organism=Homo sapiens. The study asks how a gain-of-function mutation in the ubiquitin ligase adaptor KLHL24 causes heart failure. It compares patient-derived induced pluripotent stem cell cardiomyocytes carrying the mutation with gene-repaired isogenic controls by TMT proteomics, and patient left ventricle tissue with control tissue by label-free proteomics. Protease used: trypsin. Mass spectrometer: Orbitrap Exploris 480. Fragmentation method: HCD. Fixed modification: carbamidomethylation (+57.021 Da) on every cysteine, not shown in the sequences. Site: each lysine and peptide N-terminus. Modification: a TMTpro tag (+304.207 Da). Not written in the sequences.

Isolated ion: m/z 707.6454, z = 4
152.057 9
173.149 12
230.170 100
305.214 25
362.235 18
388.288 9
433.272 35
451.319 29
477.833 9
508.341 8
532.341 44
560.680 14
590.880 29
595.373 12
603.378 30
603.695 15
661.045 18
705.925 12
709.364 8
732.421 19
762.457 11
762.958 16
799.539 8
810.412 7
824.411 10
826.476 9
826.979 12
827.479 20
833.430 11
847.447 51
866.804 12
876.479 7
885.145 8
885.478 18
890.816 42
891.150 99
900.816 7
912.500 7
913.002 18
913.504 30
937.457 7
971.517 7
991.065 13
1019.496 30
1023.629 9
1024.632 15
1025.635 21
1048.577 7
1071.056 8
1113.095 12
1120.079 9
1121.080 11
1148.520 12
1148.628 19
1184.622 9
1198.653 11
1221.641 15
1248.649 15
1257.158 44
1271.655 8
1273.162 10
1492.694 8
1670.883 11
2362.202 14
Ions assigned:
y1 +K: 451.32
y3(2+) +AK: 477.83
y5(2+) +PE: 590.88
y7(2+) +TE: 705.93
y9(3+) +LR: 560.68
y10(3+) +E: 603.70
y12(2+) +GD: 991.07
y12(3+): 661.05
y13(2+) +D: 1048.58
y14(2+) +E: 1113.10
b1 +G: 362.24
b2 +A: 433.27
b3 +V: 532.34
b4 +A: 603.38
b5 +E: 732.42
b6 +D: 847.45
b8 +GD: 1019.50
b11(2+) +ELR: 709.36
b13(2+) +TE: 824.41
b15(2+) +PE: 937.46
tag ion: 305.21
Top candidate: GAVAEDGDELRTEPEAKK
Match confidence: very high, 99%
Next best: none
Calculated monoisotopic mass: 2826.5545 Da; Error: -0.7 ppm; Intensity explained: 37%; Cleavages seen: 12 of 17; Protein match: DNA repair nuclease/redox regulator APEX1 (APEX1, P27695)